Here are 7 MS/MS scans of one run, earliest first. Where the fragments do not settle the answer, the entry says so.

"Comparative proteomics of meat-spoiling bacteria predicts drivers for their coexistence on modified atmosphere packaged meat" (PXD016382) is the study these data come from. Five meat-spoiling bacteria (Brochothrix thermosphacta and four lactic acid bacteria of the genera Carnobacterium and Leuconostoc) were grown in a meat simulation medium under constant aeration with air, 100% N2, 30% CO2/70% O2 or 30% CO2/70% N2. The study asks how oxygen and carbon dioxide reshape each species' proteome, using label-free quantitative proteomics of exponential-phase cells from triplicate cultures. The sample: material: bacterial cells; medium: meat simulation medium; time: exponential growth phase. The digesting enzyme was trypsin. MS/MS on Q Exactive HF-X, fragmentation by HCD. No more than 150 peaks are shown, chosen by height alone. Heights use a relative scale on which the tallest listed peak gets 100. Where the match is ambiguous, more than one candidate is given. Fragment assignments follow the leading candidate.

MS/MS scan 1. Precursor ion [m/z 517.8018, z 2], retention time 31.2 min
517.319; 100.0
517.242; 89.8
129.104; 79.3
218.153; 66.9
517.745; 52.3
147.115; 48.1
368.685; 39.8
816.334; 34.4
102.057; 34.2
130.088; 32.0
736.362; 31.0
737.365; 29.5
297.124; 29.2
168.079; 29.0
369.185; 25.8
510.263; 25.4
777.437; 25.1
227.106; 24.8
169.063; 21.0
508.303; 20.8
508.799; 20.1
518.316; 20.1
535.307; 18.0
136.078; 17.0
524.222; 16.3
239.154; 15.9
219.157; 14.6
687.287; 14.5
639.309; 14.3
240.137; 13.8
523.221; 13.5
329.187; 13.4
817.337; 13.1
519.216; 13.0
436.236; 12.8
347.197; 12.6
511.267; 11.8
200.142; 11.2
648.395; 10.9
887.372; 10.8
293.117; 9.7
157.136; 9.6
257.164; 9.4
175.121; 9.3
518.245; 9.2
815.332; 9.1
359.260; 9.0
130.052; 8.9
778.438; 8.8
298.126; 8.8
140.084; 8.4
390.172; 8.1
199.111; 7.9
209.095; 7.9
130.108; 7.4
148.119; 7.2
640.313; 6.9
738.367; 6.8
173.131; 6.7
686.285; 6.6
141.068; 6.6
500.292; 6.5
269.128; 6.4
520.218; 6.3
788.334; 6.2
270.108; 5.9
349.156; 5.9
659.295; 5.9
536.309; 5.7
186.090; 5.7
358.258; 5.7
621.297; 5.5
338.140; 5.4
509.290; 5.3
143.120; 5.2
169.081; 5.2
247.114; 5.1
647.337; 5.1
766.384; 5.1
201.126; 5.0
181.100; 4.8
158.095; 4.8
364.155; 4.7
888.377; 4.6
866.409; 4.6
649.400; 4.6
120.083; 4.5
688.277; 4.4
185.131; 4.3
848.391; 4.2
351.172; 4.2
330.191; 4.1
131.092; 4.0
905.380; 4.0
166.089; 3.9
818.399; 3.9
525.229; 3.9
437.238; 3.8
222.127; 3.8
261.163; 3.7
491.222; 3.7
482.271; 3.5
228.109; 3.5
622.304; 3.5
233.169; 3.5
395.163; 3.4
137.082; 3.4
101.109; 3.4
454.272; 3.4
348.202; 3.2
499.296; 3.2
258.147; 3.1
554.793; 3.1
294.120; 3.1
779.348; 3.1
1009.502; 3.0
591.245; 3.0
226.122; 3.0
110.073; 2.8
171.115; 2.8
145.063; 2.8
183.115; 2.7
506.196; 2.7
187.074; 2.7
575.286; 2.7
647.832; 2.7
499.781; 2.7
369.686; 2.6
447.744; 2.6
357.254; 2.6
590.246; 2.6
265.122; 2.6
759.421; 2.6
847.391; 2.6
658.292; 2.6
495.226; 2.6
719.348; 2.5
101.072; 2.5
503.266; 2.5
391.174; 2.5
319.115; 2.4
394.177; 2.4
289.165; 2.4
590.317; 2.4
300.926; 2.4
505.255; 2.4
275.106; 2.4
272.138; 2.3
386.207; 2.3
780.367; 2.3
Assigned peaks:
101.072  a1
101.109  imm K
102.057  imm E
120.083  imm F
158.095  y1-NH3
175.121  y1
239.154  b2-H2O
240.137  b2-NH3
257.164  b2
272.138  y2-NH3
289.165  y2
386.207  b3
436.236  y3
437.238  y3 isotope
482.271  b4-NH3
499.296  b4
535.307  y4
536.309  y4 isotope
648.395  y5
649.400  y5 isotope
759.421  y6-H2O
777.437  y6
778.438  y6 isotope
Candidate: QKEIVFNR with an M+1 precursor (0.80) / something else (0.20)

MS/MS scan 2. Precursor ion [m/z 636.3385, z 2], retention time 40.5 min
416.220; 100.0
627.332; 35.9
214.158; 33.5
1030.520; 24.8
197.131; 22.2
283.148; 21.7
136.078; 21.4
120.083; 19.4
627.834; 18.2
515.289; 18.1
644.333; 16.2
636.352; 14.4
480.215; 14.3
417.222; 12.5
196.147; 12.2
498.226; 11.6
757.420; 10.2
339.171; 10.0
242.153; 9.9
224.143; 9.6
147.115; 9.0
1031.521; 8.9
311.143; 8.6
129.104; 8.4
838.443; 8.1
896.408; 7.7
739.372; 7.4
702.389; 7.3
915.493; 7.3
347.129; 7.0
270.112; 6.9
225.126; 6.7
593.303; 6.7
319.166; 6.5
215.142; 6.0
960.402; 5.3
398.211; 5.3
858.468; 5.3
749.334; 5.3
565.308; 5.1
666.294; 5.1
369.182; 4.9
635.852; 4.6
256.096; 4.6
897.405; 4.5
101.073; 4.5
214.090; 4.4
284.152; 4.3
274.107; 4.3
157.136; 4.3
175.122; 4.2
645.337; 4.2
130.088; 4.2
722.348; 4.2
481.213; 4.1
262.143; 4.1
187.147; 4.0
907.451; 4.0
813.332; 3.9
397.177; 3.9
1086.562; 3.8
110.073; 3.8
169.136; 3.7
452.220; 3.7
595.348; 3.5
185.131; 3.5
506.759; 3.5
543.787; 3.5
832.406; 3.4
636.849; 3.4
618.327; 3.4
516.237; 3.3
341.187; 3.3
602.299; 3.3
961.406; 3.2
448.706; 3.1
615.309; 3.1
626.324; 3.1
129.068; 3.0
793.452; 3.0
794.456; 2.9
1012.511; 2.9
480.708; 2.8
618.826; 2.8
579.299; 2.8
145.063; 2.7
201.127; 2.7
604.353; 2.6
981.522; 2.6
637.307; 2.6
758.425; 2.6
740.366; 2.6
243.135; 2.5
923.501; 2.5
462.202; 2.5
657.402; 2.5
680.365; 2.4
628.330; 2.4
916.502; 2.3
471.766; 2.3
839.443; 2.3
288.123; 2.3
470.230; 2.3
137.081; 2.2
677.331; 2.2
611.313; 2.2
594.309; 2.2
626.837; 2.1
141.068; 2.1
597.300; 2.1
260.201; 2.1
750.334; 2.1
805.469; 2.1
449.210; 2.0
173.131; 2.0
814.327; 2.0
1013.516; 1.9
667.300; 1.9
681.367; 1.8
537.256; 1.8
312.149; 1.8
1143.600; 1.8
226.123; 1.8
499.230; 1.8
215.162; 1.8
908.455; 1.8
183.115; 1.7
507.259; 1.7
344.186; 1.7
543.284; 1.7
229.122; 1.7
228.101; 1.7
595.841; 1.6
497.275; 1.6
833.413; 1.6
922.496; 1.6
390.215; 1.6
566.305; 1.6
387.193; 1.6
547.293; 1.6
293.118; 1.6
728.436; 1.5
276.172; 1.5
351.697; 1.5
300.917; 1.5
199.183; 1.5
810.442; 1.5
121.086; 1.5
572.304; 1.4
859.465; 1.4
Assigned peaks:
101.073  a1
129.104  y1-H2O
130.088  y1-NH3
147.115  y1
169.136  int VP-CO
187.147  int TI-CO
197.131  int VP
201.127  int LN(+0.98)-CO
214.158  a2
215.142  int TI
215.162  a2 isotope
224.143  b2-H2O
225.126  b2-NH3
229.122  int LN(+0.98)
242.153  b2
256.096  int N(+0.98)GT-H2O
262.143  y2
270.112  int PGD
274.107  int N(+0.98)GT
319.166  y3
339.171  b3-H2O
344.186  int TIE
369.182  int VPGD
387.193  int LN(+0.98)GT
397.177  b4-NH3
398.211  y4-H2O
416.220  y4
417.222  y4 isotope
497.275  y5-H2O
498.226  b5-NH3
499.230  b5-NH3 isotope
506.759  y10-H2O++
507.259  y10-H2O++ isotope
515.289  y5
572.304  y11++
611.313  b6-NH3
626.324  y6-H2O
627.332  p-H2O++
627.834  p-H2O++ isotope
644.333  y6
645.337  y6 isotope
739.372  b7-H2O
757.420  y7
758.425  y7 isotope
838.443  b8-H2O
839.443  b8-H2O isotope
858.468  y8
859.465  y8 isotope
915.493  y9
916.502  y9 isotope
1012.511  y10-H2O
1013.516  y10-H2O isotope
1030.520  y10
1031.521  y10 isotope
1143.600  y11
Candidate: QLN(+0.98)GTIEVPGDK (0.99)
Intensity explained: 57%

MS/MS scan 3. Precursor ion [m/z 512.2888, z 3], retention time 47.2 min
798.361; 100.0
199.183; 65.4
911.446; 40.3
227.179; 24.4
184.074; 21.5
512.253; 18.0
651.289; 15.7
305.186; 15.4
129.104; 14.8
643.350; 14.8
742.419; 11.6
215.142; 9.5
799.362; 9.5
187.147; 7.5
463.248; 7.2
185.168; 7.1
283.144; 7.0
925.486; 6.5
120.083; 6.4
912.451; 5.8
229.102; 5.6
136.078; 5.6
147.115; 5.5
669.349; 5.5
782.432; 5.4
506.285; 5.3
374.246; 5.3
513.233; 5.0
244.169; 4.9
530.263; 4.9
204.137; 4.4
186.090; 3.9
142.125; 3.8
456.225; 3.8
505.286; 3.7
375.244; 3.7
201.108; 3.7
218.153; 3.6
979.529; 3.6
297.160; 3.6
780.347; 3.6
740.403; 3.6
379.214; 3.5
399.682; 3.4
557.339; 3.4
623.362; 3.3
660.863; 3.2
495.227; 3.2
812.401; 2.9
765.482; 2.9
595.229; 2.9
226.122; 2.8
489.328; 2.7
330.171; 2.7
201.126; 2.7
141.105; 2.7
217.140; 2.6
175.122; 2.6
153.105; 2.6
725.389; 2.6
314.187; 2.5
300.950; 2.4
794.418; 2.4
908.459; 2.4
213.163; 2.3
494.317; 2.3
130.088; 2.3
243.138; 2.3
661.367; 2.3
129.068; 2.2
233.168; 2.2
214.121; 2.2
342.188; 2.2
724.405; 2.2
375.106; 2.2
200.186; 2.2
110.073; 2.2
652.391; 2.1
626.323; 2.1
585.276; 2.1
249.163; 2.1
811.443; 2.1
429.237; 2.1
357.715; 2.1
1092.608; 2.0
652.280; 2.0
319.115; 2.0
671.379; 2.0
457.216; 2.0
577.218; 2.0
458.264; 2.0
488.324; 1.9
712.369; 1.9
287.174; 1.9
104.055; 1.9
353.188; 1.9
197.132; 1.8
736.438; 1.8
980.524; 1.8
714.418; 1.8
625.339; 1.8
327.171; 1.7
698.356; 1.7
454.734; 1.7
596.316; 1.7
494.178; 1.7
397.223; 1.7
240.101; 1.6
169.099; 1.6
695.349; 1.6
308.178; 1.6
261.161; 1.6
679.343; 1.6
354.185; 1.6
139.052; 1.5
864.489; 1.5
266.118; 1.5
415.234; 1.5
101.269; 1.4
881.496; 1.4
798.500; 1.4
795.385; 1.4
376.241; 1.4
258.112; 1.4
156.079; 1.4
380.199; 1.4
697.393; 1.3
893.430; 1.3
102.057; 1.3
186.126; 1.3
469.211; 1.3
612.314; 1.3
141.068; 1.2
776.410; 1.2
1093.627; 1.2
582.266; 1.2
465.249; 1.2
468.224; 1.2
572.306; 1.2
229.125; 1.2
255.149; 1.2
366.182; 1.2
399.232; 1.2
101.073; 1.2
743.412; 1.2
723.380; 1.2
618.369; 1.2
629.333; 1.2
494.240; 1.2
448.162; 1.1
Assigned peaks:
101.073  imm Q
102.057  imm E
104.055  imm M
110.073  imm H
129.104  y1-H2O
130.088  y1-NH3
147.115  y1
187.147  a2
197.132  b2-H2O
215.142  b2
244.169  y2
494.317  y4
506.285  p-H2O+++
623.362  y5
660.863  y11++
661.367  y11++ isotope
736.438  y6
979.529  y8
980.524  y8 isotope
1092.608  y9
Candidate: ITPMIN(+0.98)QIELHPK (0.80) / ITPMINQ(+0.98)IELHPK (0.10) / something else (0.10)
Too few site-determining ions to place the modification firmly.

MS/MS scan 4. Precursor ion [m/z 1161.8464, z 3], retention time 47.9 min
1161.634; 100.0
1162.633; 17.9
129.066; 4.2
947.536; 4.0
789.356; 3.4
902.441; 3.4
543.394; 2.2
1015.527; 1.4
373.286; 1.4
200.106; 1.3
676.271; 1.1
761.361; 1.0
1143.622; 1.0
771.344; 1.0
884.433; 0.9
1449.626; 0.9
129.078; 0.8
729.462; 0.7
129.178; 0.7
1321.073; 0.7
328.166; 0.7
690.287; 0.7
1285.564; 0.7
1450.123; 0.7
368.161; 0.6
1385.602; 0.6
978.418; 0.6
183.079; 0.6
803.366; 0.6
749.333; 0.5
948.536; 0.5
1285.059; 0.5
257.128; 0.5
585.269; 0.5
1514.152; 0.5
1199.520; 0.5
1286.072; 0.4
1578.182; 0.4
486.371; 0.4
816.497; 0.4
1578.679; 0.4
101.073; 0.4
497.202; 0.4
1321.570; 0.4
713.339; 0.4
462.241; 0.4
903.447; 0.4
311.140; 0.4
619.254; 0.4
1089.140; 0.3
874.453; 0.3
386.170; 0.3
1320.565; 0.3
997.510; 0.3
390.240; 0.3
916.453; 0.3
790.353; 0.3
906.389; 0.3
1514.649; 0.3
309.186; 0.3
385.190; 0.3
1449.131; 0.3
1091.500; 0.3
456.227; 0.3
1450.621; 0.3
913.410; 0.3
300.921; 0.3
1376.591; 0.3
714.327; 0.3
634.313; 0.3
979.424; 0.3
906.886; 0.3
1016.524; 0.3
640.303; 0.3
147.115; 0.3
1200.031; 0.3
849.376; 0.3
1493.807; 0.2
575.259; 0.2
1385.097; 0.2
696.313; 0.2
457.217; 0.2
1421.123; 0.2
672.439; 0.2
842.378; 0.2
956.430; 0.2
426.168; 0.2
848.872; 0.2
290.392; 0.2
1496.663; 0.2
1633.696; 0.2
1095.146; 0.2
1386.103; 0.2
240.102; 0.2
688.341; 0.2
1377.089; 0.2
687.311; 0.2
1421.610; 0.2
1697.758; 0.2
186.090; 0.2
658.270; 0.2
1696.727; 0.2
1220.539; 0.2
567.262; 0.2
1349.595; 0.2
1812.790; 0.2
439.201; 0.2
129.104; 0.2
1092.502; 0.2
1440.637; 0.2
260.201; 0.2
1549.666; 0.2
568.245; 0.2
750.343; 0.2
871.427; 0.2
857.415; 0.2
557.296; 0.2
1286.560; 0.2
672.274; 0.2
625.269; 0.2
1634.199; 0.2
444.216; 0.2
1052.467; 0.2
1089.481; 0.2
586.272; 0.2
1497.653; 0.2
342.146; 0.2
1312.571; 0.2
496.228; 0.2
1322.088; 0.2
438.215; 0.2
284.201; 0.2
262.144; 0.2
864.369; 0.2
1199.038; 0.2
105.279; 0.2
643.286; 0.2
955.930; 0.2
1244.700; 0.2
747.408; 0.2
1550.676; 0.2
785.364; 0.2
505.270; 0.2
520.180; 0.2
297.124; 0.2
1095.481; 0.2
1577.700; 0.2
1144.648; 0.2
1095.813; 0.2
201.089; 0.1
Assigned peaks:
101.073  imm Q
129.104  y1-H2O
147.115  y1
183.079  b2-NH3
200.106  b2
257.128  int QGA
262.144  y2
311.140  b3-NH3
328.166  b3
368.161  b4-NH3
385.190  b4
386.170  int QGAE
390.240  y3
438.215  b5-H2O
439.201  b5-NH3
456.227  b5
505.270  y4
567.262  b6-H2O
568.245  b6-NH3
585.269  b6
586.272  b6 isotope
625.269  b7-NH3
634.313  y5
696.313  b8-NH3
713.339  b8
749.333  y6
750.343  y6 isotope
842.378  b9
848.872  y14++
849.376  y14++ isotope
864.369  y7
906.389  y15++
906.886  y15++ isotope
913.410  b10
955.930  y16++
956.430  y16++ isotope
978.418  y8
979.424  y8 isotope
1091.500  y9
1092.502  y9 isotope
1199.520  y21++
1200.031  y21++ isotope
1220.539  y10
1312.571  y24-NH3++
1321.073  y24++
1321.570  y24++ isotope
1349.595  y11
1376.591  y25-H2O++
1377.089  y25-H2O++ isotope
1385.602  y25++
1386.103  y25++ isotope
1421.123  y26++
1440.637  y27-H2O++
1449.626  y27++
1450.123  y27++ isotope
1450.621  y27++ 2nd isotope
1496.663  y12
1514.152  y28++
1514.649  y28++ isotope
1549.666  y29++
1578.182  y30++
1578.679  y30++ isotope
1633.696  y31-NH3++
1634.199  y31-NH3++ isotope
1696.727  y14
Candidate: AQQGAEGAEAGDAN(+0.98)SDVVDAEFEEINDDEDKDK with an M+1 precursor (0.70) / AQQGAEGAEAGDANSDVVDAEFEEINDDEDKDK with an M+2 precursor (0.20)
The extra dalton could be deamidation or an isotope peak.

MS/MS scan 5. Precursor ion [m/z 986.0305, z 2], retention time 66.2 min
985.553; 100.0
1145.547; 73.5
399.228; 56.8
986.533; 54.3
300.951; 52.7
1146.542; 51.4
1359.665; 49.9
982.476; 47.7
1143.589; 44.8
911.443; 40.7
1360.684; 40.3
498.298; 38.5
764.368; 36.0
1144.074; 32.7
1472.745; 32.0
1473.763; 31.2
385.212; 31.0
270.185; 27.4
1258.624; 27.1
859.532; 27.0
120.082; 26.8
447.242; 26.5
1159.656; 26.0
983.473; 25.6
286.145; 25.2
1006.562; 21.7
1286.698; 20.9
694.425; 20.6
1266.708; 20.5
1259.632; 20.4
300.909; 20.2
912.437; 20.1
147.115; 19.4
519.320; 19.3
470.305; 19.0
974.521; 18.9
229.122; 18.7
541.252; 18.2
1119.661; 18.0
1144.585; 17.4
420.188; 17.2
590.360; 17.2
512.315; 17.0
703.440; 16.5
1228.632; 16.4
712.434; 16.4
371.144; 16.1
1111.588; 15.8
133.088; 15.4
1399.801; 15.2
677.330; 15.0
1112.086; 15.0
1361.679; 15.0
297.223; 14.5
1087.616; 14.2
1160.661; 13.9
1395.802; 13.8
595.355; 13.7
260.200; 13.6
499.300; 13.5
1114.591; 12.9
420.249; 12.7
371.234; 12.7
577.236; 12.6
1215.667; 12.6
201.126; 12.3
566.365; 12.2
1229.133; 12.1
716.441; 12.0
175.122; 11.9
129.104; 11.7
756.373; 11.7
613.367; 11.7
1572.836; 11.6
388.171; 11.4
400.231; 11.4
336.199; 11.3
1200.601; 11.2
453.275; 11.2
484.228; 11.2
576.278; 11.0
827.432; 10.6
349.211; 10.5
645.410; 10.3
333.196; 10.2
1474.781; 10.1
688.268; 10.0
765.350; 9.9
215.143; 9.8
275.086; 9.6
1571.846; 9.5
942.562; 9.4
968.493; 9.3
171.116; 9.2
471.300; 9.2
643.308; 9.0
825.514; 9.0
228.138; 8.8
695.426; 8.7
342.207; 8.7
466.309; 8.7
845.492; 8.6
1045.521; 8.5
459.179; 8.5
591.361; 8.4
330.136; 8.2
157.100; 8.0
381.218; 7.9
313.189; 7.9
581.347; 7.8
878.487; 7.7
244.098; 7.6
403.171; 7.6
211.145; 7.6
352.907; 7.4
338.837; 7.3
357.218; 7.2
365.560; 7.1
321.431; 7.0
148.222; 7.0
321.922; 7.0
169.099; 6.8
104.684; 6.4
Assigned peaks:
120.082  imm F
129.104  y1-H2O
147.115  y1
171.116  b2
270.185  b3
286.145  int GVE
333.196  y2
342.207  int EVL
371.234  a4
381.218  b4-H2O
385.212  int GVEV
399.228  b4
400.231  b4 isotope
447.242  y3
470.305  a5
498.298  b5
499.300  b5 isotope
576.278  y4
677.330  y5
694.425  b7-H2O
695.426  b7-H2O isotope
712.434  b7
764.368  y6
825.514  b8
911.443  y7
982.476  y8
983.473  y8 isotope
1145.547  y9
1146.542  y9 isotope
1258.624  y10
1259.632  y10 isotope
1359.665  y11
1472.745  y12
1571.846  y13
Candidate: LGVEVLTLYAFSTENWK with an M+1 precursor (0.99)
Intensity explained: 38%

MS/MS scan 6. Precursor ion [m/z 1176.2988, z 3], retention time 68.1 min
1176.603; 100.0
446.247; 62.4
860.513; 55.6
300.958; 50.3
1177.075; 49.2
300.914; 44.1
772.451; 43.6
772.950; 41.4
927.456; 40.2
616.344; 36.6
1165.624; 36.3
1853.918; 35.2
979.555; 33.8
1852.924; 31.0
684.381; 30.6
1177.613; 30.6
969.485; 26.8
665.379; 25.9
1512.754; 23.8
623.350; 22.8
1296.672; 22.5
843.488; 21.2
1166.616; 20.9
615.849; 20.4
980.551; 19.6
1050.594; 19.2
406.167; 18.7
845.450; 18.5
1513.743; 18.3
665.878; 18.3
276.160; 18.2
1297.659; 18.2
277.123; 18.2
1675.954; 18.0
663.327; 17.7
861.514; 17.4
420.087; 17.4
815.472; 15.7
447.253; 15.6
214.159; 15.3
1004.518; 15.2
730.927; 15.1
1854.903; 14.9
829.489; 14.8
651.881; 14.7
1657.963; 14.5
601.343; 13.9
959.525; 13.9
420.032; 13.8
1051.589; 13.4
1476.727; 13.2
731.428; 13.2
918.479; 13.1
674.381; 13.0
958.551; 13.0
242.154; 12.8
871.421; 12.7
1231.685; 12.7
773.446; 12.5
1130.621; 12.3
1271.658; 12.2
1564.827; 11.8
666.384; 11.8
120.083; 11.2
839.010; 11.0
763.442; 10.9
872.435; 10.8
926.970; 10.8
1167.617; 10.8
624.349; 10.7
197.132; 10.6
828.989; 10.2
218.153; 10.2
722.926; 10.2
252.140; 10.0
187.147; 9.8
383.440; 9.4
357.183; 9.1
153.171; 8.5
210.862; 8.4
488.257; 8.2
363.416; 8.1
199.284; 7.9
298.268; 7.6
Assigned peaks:
120.083  imm F
214.159  a2
242.154  b2
276.160  y2
488.257  int PFGSV
601.343  int PFGSVL
615.849  b12-H2O++
616.344  b12-NH3++
623.350  y5
624.349  y5 isotope
665.379  b13-H2O++
665.878  b13-H2O++ isotope
666.384  b13-H2O++ 2nd isotope
674.381  b13++
730.927  b14++
731.428  b14++ isotope
772.451  b15-H2O++
772.950  b15-H2O++ isotope
773.446  b15-H2O++ 2nd isotope
828.989  b16-H2O++
829.489  b16-NH3++
843.488  b8-NH3
860.513  b8
861.514  b8 isotope
926.970  y18++
979.555  y9
980.551  y9 isotope
1050.594  y10
1051.589  y10 isotope
1165.624  y11
1296.672  y12
1512.754  y14
1657.963  b16-NH3
1852.924  y18
1853.918  y18 isotope
Candidate: QLPIHSALPFGSVLTLPATASEMN(+0.98)AGSVITFVEK (0.90)
Intensity explained: 44%

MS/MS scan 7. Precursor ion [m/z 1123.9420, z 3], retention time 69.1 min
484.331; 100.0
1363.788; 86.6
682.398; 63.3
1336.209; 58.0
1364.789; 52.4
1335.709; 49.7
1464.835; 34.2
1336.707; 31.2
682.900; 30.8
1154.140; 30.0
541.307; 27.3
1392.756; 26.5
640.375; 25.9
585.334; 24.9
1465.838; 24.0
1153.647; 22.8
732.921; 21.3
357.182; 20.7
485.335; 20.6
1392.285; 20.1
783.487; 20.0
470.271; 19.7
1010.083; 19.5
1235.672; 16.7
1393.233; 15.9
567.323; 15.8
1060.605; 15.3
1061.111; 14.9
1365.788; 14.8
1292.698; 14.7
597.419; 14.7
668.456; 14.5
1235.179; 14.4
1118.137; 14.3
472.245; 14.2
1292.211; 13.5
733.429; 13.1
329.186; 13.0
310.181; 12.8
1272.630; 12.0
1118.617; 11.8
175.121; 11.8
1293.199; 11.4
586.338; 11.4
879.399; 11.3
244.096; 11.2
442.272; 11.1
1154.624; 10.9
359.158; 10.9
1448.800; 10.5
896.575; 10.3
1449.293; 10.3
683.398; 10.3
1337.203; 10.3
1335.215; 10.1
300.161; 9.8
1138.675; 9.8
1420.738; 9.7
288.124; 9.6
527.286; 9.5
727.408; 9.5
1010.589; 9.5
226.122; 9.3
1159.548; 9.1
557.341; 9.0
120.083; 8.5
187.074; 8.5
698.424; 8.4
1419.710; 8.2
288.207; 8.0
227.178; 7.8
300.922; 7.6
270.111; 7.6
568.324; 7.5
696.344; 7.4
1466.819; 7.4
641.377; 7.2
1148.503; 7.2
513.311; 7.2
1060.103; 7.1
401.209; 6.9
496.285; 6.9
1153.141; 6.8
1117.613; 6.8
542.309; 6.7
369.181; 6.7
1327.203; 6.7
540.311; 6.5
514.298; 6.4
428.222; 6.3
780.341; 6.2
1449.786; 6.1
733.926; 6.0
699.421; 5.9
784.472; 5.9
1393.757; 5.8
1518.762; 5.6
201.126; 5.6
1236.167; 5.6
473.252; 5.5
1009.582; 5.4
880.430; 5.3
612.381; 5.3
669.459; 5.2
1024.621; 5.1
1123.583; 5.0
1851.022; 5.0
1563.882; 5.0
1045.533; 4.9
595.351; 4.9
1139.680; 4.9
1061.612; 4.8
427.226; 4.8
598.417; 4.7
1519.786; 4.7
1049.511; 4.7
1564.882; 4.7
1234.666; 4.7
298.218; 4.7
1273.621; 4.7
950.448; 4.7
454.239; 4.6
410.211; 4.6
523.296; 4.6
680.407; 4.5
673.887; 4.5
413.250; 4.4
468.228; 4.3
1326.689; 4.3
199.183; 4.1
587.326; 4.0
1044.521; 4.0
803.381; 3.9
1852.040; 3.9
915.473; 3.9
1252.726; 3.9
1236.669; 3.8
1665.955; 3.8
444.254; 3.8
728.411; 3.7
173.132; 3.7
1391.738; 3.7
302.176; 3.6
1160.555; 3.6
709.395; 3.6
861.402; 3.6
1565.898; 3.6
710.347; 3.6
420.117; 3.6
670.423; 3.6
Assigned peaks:
120.083  imm F
173.132  int TV-CO
175.121  y1
187.074  int GE
199.183  int LI-CO
201.126  int TV
226.122  int PQ
227.178  int LI
244.096  b3
270.111  int GET-H2O
288.124  int GET
288.207  y2
298.218  int LIA
300.161  int LDA
302.176  int TVT
329.186  a4
357.182  b4
428.222  int QLDA
442.272  a5
468.228  int PQNQ
470.271  b5
484.331  y4
485.335  y4 isotope
513.311  a6
523.296  b6-H2O
541.307  b6
542.309  b6 isotope
597.419  y5
598.417  y5 isotope
612.381  a7
640.375  b7
641.377  b7 isotope
668.456  y6
669.459  y6 isotope
673.887  y12-NH3++
682.398  y12++
682.900  y12++ isotope
683.398  y12++ 2nd isotope
696.344  int PQNQLD
709.395  b8-H2O
727.408  b8
728.411  b8 isotope
732.921  y13++
733.429  y13++ isotope
733.926  y13++ 2nd isotope
783.487  y7
896.575  y8
915.473  b10
1024.621  y9
1044.521  b11
1045.533  b11 isotope
1138.675  y10
1139.680  y10 isotope
1154.624  y21-NH3++
1159.548  b12
1160.555  b12 isotope
1272.630  b13
1363.788  y12
1364.789  y12 isotope
1365.788  y12 2nd isotope
1419.710  b14
1464.835  y13
1465.838  y13 isotope
1518.762  b15
1851.022  y17
1852.040  y17 isotope
Candidate: AGDLIAVSGMEDIFVGETVTPQNQLDALPVLR with an M+1 precursor (0.99)
Intensity explained: 52%